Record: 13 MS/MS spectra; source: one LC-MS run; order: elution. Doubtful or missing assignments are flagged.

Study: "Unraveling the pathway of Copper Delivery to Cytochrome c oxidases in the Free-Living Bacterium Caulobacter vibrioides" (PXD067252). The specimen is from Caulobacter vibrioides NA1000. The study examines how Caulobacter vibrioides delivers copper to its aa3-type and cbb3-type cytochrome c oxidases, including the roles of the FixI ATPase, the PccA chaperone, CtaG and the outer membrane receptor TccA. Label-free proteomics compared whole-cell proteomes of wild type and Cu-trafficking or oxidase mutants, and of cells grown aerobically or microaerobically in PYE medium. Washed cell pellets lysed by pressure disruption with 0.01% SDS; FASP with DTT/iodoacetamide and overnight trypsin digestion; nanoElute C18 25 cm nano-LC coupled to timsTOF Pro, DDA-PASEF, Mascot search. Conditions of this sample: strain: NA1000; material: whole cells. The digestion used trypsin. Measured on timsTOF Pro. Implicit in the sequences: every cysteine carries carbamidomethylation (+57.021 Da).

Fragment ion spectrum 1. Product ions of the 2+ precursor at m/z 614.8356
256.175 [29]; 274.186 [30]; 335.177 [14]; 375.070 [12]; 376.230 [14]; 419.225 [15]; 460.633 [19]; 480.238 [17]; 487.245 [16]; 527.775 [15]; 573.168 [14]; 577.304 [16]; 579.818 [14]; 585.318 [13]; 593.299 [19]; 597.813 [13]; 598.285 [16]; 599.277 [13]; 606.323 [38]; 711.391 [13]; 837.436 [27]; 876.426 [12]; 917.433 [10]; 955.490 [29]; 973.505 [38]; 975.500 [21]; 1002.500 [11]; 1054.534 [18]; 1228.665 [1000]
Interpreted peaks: {"precursor+": 1228.665, "precursor-NH3++": 606.323, "y9+": 973.505, "y2+": 274.186, "b2+": 256.175, "b9+": 955.490, "b10+": 1054.534, "y9++": 487.245, "b10++": 527.775}
Candidate sequences:
- VRHPGAHAEVR (prob. 90%)
Mods: none
Calculated mass: 1227.6585 Da
Explained intensity: 80%
Order not fixed by the main ion series: V1-R2, H3-E9

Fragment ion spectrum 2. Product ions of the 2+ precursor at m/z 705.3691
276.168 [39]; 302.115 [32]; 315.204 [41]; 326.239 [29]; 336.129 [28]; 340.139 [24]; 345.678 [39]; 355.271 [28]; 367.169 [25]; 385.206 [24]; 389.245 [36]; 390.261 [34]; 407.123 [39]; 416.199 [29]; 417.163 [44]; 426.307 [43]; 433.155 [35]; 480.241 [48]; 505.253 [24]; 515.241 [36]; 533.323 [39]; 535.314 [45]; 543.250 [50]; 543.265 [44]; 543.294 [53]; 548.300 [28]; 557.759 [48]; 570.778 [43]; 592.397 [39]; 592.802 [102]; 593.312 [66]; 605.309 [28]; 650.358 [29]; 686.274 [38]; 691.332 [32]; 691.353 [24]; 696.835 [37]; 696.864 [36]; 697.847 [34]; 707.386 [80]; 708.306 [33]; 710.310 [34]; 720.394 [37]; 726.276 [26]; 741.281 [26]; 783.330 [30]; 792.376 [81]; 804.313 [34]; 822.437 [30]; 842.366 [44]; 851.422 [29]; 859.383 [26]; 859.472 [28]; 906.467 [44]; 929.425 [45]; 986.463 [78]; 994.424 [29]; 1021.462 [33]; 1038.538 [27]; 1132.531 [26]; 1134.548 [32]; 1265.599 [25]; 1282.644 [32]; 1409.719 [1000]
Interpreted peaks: {"y5+": 535.314, "y9+": 906.467, "b2+": 276.168, "b6++": 345.678, "y7+": 720.394, "precursor-NH3++": 696.864, "y10+": 1021.462, "y11+": 1134.548, "b11-H2O+": 1132.531}
Candidate sequences:
- KFIDEGANTSSLK (prob. 90%)
Mods: none
Calculated mass: 1408.7198 Da
Explained intensity: 10%
Order not fixed by the main ion series: K1-F2, E5-G6, A7-N8, T9-K13

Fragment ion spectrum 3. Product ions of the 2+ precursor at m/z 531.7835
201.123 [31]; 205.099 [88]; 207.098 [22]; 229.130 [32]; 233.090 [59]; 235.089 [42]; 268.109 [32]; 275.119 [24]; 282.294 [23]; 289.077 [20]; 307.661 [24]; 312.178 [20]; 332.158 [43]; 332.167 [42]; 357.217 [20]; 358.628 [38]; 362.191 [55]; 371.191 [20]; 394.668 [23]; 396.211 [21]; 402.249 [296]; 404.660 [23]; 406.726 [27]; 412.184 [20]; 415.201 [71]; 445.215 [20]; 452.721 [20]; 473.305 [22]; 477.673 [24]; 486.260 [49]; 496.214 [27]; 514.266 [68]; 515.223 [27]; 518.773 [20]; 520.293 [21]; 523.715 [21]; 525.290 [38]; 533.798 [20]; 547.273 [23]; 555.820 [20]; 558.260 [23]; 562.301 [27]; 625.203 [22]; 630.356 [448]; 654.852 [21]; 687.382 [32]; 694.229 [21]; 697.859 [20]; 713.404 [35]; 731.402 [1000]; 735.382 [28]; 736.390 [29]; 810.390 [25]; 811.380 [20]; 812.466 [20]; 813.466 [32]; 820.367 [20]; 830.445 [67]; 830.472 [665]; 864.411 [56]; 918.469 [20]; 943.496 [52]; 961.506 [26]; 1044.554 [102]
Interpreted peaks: {"y7+": 731.402, "y8+": 830.472, "y6+": 630.356, "y4+": 402.249, "a2+": 205.099, "b4-H2O+": 415.201, "b5-H2O+": 514.266, "y9-H2O+": 943.496, "b3+": 332.167, "y7-H2O+": 713.404, "y2-NH3+": 229.130, "int(VT)": 201.123, "y9+": 961.506, "y8-H2O+": 812.466}
Candidate sequences:
- TMVTVEGVAR (prob. 99%)
Mods: none
Calculated mass: 1061.5539 Da
Explained intensity: 66%
Order not fixed by the main ion series: V5-E6, G7-R10

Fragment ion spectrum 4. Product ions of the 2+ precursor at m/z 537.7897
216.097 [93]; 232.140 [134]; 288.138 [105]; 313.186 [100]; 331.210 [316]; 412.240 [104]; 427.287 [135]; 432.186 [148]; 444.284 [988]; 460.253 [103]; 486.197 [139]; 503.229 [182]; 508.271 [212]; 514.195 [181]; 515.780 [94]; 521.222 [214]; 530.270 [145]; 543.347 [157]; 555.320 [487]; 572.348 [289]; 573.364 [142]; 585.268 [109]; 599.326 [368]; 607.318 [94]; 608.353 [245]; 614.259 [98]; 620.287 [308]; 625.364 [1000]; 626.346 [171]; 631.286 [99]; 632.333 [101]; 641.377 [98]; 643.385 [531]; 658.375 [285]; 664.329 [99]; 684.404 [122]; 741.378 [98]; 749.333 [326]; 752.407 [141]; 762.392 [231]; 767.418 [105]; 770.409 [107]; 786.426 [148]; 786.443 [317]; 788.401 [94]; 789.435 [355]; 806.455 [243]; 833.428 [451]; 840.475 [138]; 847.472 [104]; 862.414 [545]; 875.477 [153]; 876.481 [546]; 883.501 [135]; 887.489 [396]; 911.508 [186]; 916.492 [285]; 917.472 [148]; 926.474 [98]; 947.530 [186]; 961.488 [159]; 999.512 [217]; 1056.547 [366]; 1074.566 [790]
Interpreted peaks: {"precursor+": 1074.566, "y8+": 862.414, "y7+": 749.333, "y6+": 620.287, "y5+": 521.222, "y9+": 961.488, "b6+": 641.377}
Candidate sequences:
- IVIEVSDDGK (prob. 90%)
Mods: none
Calculated mass: 1073.5605 Da
Explained intensity: 16%
Order not fixed by the main ion series: D7-K10

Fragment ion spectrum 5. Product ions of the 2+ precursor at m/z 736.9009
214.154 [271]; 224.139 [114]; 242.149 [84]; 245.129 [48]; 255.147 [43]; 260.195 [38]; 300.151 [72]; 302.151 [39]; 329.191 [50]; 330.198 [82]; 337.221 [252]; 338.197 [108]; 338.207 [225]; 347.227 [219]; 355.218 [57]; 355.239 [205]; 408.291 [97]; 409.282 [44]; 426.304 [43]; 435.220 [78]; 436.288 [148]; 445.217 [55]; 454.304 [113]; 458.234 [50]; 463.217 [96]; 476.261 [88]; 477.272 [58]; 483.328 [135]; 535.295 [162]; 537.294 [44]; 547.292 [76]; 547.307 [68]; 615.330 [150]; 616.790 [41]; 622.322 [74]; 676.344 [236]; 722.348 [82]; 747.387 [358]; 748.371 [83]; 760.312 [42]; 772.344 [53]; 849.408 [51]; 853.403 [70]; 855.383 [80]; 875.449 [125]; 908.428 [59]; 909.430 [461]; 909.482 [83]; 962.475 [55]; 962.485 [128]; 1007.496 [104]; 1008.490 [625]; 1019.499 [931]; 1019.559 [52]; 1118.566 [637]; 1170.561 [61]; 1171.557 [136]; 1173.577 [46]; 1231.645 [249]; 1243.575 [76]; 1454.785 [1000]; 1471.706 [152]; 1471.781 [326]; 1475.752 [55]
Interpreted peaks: {"y10+": 1019.499, "y11+": 1118.566, "y7+": 747.387, "a2+": 214.154, "b3-H2O+": 337.221, "y12+": 1231.645, "y6+": 676.344, "b3-NH3+": 338.207, "y3+": 347.227, "b3+": 355.239, "b4-H2O+": 436.288, "y8+": 875.449, "b2-H2O+": 224.139, "b4+": 454.304, "b2+": 242.149, "b9-NH3+": 909.482, "y3-NH3+": 330.198, "y5+": 547.307, "y9+": 962.475, "a4+": 426.304, "y2+": 260.195}
Candidate sequences:
- QILVGSQAEAESIK (prob. 50%)
- QIIVGSQAEAESIK (prob. 50%)

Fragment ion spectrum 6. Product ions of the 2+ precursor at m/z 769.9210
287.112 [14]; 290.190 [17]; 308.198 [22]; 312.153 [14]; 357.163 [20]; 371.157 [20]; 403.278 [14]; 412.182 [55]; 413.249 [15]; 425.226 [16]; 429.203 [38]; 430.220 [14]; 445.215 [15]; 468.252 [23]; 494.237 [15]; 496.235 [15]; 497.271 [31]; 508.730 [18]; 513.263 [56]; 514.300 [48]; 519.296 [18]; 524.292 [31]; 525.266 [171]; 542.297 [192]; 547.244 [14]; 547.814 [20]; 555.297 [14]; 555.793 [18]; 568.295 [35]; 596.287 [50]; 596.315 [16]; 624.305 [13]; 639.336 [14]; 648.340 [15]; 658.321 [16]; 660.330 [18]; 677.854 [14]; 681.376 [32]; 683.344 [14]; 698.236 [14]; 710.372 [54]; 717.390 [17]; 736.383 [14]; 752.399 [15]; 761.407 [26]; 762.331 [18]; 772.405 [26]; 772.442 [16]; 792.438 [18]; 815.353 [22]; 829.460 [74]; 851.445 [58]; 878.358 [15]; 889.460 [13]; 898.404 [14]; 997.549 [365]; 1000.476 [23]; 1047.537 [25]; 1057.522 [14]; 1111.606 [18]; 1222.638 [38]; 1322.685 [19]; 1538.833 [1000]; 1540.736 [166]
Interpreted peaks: {"precursor+": 1538.833, "y10+": 997.549, "b5+": 542.297, "b5-NH3+": 525.266, "y8+": 829.460, "b4-NH3+": 412.182, "b7+": 710.372, "int(PAGPCI)": 596.287, "a5+": 514.300, "b4+": 429.203, "b5-H2O+": 524.292, "precursor-NH3++": 761.407, "y7+": 772.442, "int(PCIIA)": 555.297, "b6+": 639.336}
Candidate sequences:
- GKENLPAGPCIIAAK (prob. 90%)
Mods: only the fixed ones
Calculated mass: 1537.8286 Da
Explained intensity: 66%
Order not fixed by the main ion series: G1-N4, P9-K15

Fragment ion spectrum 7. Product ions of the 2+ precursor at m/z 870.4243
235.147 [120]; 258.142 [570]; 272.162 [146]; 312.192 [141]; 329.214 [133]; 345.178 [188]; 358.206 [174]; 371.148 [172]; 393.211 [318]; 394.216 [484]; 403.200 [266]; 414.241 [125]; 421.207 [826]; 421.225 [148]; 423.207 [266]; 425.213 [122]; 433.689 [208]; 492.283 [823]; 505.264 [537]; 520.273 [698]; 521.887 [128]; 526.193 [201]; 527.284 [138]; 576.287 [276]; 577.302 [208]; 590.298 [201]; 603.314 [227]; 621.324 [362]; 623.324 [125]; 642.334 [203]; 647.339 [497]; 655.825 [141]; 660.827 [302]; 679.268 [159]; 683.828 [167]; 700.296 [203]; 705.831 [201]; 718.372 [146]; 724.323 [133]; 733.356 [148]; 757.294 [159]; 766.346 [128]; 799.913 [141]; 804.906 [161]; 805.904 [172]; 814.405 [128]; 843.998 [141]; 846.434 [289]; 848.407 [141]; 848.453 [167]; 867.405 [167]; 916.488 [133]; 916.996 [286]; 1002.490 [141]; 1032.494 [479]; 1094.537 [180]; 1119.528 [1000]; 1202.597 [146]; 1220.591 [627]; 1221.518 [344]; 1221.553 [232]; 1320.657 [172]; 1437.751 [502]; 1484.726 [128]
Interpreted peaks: {"y12+": 1119.528, "b4+": 421.207, "a5+": 492.283, "b5+": 520.273, "y13+": 1220.591, "b3+": 258.142, "y5+": 505.264, "y7+": 647.339, "y11+": 1032.494, "b6+": 621.324, "a4+": 393.211, "y9+": 846.434, "b4-H2O+": 403.200, "b6-H2O+": 603.314, "y3-H2O+": 345.178, "y15-NH3++": 733.356, "y8+": 718.372}
Candidate sequences:
- SGLYVTSDAQAAAAAESK (prob. 99%)
Mods: none
Calculated mass: 1738.8374 Da
Explained intensity: 48%
Order not fixed by the main ion series: S1-L3, D8-A9, A14-K18

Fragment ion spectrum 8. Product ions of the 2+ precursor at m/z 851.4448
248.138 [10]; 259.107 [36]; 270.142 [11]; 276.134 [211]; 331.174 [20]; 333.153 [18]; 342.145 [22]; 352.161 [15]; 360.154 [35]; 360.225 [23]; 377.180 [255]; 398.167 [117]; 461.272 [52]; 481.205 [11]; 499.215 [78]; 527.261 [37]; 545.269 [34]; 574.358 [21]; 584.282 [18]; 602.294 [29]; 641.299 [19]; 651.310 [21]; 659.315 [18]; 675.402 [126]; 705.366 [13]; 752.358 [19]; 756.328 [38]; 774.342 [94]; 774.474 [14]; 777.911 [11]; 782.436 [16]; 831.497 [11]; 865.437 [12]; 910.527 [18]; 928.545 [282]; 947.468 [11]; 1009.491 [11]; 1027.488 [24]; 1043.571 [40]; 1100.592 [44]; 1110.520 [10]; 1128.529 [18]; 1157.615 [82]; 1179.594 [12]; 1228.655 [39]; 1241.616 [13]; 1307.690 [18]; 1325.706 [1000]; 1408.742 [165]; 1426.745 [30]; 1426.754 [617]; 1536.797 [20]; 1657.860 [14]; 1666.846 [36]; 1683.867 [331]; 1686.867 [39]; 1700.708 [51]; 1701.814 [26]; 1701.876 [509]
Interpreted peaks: {"y14+": 1325.706, "y15+": 1426.754, "precursor+": 1701.876, "y9+": 928.545, "b3+": 377.180, "b2+": 276.134, "y15-H2O+": 1408.742, "y6+": 675.402, "int(PAGGD)": 398.167, "b8+": 774.342, "y12+": 1157.615, "y4+": 461.272, "y11+": 1100.592, "y10+": 1043.571, "y13+": 1228.655, "b8-H2O+": 756.328, "b5-H2O+": 527.261, "b2-NH3+": 259.107, "b3-NH3+": 360.154, "b5+": 545.269, "b6+": 602.294, "b11+": 1027.488, "y3+": 360.225, "y5+": 574.358, "y16-H2O+": 1536.797, "b7-H2O+": 641.299, "b6-H2O+": 584.282, "b7+": 659.315, "y9-H2O+": 910.527, "y14-H2O+": 1307.690, "b12+": 1128.529, "y7+": 774.474, "b13+": 1241.616, "y15-NH3++": 705.366, "y16++": 777.911, "y8+": 831.497, "a2+": 248.138, "b12-H2O+": 1110.520}
Candidate sequences:
- FQTPAGGDPGVTLTNVK (prob. 99%)
Mods: none
Calculated mass: 1700.8733 Da
Explained intensity: 84%
Order not fixed by the main ion series: N15-K17

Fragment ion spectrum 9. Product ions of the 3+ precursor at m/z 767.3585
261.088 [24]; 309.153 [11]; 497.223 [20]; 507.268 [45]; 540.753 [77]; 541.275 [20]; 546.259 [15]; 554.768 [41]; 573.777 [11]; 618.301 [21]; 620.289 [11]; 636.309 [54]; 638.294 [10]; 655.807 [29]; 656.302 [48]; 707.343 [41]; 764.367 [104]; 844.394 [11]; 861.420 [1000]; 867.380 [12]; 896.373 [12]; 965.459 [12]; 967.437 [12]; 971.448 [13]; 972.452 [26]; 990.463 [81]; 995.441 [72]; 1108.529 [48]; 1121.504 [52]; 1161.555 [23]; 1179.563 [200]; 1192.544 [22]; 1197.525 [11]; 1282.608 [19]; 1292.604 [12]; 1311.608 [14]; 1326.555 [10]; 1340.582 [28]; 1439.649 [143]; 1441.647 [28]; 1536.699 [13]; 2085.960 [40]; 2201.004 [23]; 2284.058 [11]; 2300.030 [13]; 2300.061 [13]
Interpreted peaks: {"y8+": 861.420, "b11+": 1179.563, "b13+": 1439.649, "y7+": 764.367, "y9+": 990.463, "b9+": 995.441, "y5+": 636.309, "y10+": 1121.504, "b10+": 1108.529, "y4+": 507.268, "b10++": 554.768, "y6+": 707.343, "y19+": 2085.960, "b12++": 655.807, "y9-H2O+": 972.452, "int(ME)": 261.088, "b11-H2O+": 1161.555, "y20+": 2201.004, "y11+": 1192.544, "y5-H2O+": 618.301, "b10-NH3++": 546.259, "b14+": 1536.699, "precursor+": 2300.061, "b8+": 867.380, "b12-H2O+": 1292.604, "y8-NH3+": 844.394}
Candidate sequences:
- VDGDITHEQLAMEPGAEFQGR (prob. 99%)
Mods: none
Calculated mass: 2299.0539 Da
Explained intensity: 85%
Order not fixed by the main ion series: G3-E8, F18-R21

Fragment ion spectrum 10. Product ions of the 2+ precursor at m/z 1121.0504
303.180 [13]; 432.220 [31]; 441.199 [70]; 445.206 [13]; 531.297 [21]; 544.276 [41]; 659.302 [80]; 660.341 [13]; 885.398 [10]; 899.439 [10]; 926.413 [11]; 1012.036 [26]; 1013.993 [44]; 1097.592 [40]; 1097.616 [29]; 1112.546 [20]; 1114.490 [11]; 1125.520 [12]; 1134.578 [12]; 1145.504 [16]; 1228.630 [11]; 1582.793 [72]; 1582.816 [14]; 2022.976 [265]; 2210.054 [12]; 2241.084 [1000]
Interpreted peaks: {"precursor+": 2241.084, "y18+": 2022.976, "b6+": 659.302, "y14+": 1582.793, "int(PEVD)": 441.199, "b5+": 544.276, "y10+": 1097.592, "y4+": 432.220, "precursor-NH3++": 1112.546, "b4+": 445.206, "y3+": 303.180, "y11+": 1228.630, "b8+": 885.398}
Candidate sequences:
- AFPEVDPEQMPQVLEVEAGR (prob. 99%)
Mods: none
Calculated mass: 2240.0783 Da
Explained intensity: 88%
Order not fixed by the main ion series: A1-F2, P3-E4, P7-E8, P11-V16, A18-R20

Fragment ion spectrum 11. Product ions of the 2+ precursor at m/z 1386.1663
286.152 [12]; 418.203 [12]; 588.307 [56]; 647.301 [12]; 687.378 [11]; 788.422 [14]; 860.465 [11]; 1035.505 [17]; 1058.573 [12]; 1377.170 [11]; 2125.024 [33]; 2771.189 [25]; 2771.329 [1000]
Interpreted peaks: {"precursor+": 2771.329, "y6+": 588.307, "y21+": 2125.024, "y8+": 788.422, "y3-NH3+": 286.152, "y4+": 418.203, "b6+": 647.301, "y7+": 687.378}
Candidate sequences:
- AEGELFGPSAWDDQPIQAATVAVDGAR (prob. 60%)
- another sequence or form (prob. 40%)

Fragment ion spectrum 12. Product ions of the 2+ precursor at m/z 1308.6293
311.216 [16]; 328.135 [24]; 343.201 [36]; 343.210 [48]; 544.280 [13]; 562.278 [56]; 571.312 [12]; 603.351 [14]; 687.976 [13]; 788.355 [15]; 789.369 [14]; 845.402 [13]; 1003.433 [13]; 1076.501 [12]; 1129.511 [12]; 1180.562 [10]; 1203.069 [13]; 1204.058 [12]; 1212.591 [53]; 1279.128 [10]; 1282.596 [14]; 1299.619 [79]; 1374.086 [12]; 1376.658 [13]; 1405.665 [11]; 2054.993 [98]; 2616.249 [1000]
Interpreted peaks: {"precursor+": 2616.249, "y18+": 2054.993, "precursor-H2O++": 1299.619, "b5+": 562.278, "y11+": 1212.591, "y3+": 343.210, "b7+": 788.355, "b8+": 845.402, "y5+": 571.312}
Candidate sequences:
- LVSMMPEGPWLYPEDQTADLPAR (prob. 90%)
Mods: none
Calculated mass: 2615.2400 Da
Explained intensity: 84%
Order not fixed by the main ion series: L1-M5, P6-E7, P9-Y12, P13-A18, D19-L20, P21-R23

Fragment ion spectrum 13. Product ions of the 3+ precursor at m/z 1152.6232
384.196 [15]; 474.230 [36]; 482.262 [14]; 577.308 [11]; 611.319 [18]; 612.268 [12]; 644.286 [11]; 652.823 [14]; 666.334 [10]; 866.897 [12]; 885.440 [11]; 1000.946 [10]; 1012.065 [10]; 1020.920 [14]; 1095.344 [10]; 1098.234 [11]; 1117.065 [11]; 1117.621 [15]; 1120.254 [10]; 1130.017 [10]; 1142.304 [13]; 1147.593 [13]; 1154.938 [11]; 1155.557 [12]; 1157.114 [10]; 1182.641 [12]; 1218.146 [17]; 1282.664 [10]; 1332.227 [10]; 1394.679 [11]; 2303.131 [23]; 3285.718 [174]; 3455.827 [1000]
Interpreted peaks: {"precursor+": 3455.827, "y31+": 3285.718, "y21++": 1117.621, "b5+": 482.262}
Candidate sequences:
- VAPDVEALVQAETIAVHAGPRPYEDQAVLGAIR (prob. 60%)
- another sequence or form (prob. 40%)